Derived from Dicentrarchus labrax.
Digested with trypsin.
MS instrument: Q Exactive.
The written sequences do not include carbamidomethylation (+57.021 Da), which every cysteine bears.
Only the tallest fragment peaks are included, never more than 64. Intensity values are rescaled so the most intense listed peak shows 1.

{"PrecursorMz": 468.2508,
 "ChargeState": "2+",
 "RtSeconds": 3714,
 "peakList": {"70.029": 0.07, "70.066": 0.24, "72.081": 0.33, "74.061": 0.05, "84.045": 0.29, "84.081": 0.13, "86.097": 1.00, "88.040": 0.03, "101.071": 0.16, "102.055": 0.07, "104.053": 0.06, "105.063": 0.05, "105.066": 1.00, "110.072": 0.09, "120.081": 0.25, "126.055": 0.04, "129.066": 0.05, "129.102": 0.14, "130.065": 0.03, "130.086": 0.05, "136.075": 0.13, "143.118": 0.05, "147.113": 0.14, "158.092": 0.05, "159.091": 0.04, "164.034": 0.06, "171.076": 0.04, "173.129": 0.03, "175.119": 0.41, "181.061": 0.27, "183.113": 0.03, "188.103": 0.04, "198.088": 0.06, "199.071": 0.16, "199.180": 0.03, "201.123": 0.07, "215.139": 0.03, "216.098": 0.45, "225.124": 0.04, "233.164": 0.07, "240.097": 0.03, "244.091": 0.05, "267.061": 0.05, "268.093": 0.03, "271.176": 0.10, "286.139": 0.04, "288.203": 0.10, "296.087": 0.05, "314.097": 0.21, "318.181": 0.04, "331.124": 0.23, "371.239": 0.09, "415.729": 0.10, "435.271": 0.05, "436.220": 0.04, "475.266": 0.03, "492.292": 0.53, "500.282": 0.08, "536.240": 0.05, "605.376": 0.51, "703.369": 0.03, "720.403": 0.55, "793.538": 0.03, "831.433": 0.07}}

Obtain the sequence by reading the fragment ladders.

In neutral form, the 2+ precursor at m/z 468.2508 has a mass of 934.487 Da.

The y ladder begins at 19.018 (water plus a proton) and is read from the C-terminus:
y1 175.119: +156.101 = R
y2 288.203: +113.084 = L/I
y3 435.271: +147.068 = F
y4 492.292: +57.021 = G
y5 605.376: +113.084 = L/I
y6 720.403: +115.027 = D
End of the y ladder to MH+: 215.09 = a mass that would fit N + T, or Q + S

b ladder as read from the N-terminus, with a proton (1.007) as the base:
b2 216.098: +215.091 = a mass that would fit N + T, or Q + S
b3 331.124: +115.026 = D

What the steps support is [215.091 Da]DLGFLR; they leave the rest open. Mass does not tell L from I, so L stands for either.

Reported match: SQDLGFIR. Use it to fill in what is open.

The gap of 215.091 is SQ, calculated 215.091.
Its calculated mass is 934.487 Da, and the precursor gives 934.487.

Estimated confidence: 99%
Peak identities: 84.045 is Q-NH3 immonium; 86.097 is L/I immonium; 88.040 is D immonium; 101.071 is Q immonium; 120.081 is F immonium; 158.092 is y1-NH3; 175.119 is y1; 188.103 is a2; 198.088 is b2-H2O; 199.071 is b2-NH3; 216.098 is b2; 244.091 is internal-QD; 271.176 is y2-NH3; 286.139 is internal-DLG; 288.203 is y2; 314.097 is b3-NH3; 318.181 is internal-LGF; 331.124 is b3; 415.729 is y7-H2O(2+); 435.271 is y3; 475.266 is y4-NH3; 492.292 is y4; 605.376 is y5; 720.403 is y6; 831.433 is y7-NH3